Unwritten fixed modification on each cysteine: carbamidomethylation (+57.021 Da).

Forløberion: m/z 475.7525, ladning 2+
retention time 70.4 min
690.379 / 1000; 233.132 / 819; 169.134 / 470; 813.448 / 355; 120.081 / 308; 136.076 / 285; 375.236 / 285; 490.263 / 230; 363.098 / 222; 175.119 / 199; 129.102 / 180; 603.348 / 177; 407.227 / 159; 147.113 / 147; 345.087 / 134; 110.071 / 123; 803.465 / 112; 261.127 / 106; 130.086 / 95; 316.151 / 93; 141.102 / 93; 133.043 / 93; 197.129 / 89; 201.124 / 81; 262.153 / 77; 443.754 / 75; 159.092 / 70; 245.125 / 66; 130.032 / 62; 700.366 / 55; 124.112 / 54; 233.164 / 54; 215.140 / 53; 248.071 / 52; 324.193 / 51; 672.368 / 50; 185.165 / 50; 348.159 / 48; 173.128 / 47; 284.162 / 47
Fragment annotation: y6 690.379 | a2 233.132 | y3 375.236 | y4 490.263 | y1 175.119 | y5 603.348 | y7 803.465 | b2 261.127 | internal SLD 316.151 | b2-CH4SO 197.129 | internal IS 201.124 | y2 262.153 | p-CH4SO 2+ 443.754 | y2-NH3 245.125 | y6-H2O 672.368 | b3 348.159 | internal IS-CO 173.128 | b3-CH4SO 284.162
Rank 1: M(ox)ISLDLSR 99%
Modifications: oxidation on M1
Precursor error: +0.2 ppm
Bonds covered: 7 of 7
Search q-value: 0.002
Source protein: Uncharacterized protein (A0A8R1WG48)
Residues: 359-366
Species: Bombyx mori

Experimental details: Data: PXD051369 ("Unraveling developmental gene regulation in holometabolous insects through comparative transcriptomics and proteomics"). The sample comes from Bombyx mori. Sample conditions: material: whole animal; time: egg, freshly laid (white); stage: egg. The digestion used trypsin. Spectra were acquired by HCD fragmentation; the instrument was Orbitrap Exploris 480.